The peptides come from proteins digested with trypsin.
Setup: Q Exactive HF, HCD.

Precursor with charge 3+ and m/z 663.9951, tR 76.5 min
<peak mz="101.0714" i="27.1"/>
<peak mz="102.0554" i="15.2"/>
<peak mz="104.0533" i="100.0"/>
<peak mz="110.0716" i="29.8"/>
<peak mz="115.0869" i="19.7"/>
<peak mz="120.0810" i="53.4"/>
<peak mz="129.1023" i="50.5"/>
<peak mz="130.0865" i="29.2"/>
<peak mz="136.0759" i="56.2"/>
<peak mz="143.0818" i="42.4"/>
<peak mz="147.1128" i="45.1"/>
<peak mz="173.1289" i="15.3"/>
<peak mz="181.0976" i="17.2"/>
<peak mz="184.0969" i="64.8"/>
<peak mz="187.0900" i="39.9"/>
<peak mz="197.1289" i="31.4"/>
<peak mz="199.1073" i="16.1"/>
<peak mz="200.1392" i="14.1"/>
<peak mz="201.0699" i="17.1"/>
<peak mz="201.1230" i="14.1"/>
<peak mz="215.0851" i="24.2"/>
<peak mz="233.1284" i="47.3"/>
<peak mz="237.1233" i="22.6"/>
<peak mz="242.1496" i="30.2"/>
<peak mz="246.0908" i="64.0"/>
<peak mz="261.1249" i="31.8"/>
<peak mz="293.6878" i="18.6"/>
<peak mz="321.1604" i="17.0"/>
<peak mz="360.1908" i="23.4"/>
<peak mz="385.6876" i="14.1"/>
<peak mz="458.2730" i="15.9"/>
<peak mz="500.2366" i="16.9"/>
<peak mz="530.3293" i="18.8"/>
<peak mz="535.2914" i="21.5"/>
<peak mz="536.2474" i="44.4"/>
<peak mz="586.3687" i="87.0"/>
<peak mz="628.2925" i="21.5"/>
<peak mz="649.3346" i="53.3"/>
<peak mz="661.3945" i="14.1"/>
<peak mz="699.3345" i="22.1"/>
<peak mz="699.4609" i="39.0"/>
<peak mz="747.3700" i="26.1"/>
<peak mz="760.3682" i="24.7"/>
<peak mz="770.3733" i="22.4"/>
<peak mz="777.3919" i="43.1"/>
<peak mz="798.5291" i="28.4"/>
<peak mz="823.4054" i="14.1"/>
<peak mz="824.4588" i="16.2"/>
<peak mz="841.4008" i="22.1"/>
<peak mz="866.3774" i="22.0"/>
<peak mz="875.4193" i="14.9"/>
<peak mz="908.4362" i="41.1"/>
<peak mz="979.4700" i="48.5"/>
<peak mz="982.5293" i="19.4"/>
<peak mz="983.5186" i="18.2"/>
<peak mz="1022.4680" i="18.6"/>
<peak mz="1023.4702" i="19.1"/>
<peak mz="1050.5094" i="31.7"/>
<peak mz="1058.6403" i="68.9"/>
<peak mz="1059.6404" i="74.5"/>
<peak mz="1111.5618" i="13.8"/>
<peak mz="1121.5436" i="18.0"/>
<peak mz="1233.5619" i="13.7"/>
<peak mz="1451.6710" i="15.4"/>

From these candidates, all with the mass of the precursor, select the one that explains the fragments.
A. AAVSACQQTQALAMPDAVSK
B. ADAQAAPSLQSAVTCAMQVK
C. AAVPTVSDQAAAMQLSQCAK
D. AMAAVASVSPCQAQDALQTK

Best fit: C

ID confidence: 0.99
Annotated peaks:
101.0714	immonium Q
104.0533	immonium M
115.0869	a2
129.1023	y1-H2O
130.0865	y1-NH3
143.0818	b2
147.1128	y1
200.1392	y2-H2O
201.1230	y2-NH3
242.1496	b3
321.1604	y3
500.2366	internal-PTVSD
536.2474	y5
628.2925	internal-PTVSDQ
649.3346	y6
760.3682	y7-NH3
777.3919	y7
908.4362	y8
979.4700	y9
1050.5094	y10
1121.5436	y11
1451.6710	y14